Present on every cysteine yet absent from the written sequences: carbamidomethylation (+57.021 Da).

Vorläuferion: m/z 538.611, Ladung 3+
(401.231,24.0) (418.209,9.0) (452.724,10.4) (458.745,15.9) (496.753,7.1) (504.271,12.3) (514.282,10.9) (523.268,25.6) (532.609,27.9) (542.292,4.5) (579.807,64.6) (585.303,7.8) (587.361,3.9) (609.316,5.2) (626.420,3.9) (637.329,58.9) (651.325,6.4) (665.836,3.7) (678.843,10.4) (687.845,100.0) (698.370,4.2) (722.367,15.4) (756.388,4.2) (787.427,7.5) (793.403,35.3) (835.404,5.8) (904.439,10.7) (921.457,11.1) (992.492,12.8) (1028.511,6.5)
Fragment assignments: 401.231 y6^2, 458.745 y7^2, 523.268 y8^2, 579.807 y9^2, 687.845 y11^2, 678.843 y11-H2O^2, 532.609 precursor-H2O^3
Top candidate: [Gln->pyro-Glu]-QKTDLEDELDRLR (very high)
Calculated monoisotopic mass: 1612.8057 Da | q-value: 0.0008 | Residues the ladder does not order: Q1-K2, T3-D4, E8-R13

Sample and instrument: The material is from Arabidopsis thaliana. Sample details: material: rosette leaf, StrepTactin affinity eluate. Cleavage enzyme: trypsin. Measurements were performed with Q Exactive as the instrument.